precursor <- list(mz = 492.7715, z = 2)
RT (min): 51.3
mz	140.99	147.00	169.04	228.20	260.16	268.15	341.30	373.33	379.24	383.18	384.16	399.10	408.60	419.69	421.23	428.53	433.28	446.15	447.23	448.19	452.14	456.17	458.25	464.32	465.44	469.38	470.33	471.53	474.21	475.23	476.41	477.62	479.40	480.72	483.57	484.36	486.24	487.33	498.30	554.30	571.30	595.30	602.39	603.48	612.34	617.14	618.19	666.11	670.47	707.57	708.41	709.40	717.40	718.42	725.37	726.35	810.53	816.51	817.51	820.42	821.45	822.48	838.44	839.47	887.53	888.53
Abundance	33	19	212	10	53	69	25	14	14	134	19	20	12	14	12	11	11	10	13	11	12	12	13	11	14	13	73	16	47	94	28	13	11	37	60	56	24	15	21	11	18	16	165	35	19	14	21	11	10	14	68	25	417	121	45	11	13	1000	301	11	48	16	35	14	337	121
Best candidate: PAVDDNLLK
Conf.: 99%
Not ruled out: -
PTMs: none
Formula: C43H73N11O15
Calculated monoisotopic mass: 983.5288 Da
Share of listed intensity explained: 78%
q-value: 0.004
Source protein: DNA topoisomerase 2-beta (TOP2B, Q02880)
Taxon: Homo sapiens
Measured neutral mass: 983.528 Da
Specificity: one end was not made by the enzyme
Order not shown by the fragments: N6-L7
Ion assignments:
y2 260.16
y5 602.39
y6 717.40
y7 816.51
y8 887.53
b2 169.04
b3 268.15
b4 383.18
b5 498.30
b7 725.37
b8 838.44
b7-NH3 708.41
b8-NH3 821.45
a2 140.99
b4 iso1 384.16
y5 iso1 603.48
b7-NH3 iso1 709.40
y6 iso1 718.42
b7 iso1 726.35
y7 iso1 817.51
b8-NH3 iso1 822.48
b8 iso1 839.47
y8 iso1 888.53

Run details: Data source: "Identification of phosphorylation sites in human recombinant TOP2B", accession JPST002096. The origin of the sample is Homo sapiens. In vitro kinase assay, SDS-PAGE, TOP2B band excised; in-gel reduction (TCEP), alkylation (iodoacetamide), trypsin digestion; nano C18 LC, 60 min gradient; LTQ-Orbitrap Velos Pro, positive mode, top-10 data-dependent CID; Mascot phosphosite search. The sample: strain: HEK293 (protein source); material: recombinant deubiquitinated TOP2B protein, gel band; treatment: none (ERK storage buffer); method: nano C18 LC-MS/MS, LTQ-Orbitrap Velos Pro, CID top-10. Proteins were cut into peptides with trypsin. Fragmented by CID. Low-resolution MS/MS; allow 0.5 m/z on fragment masses.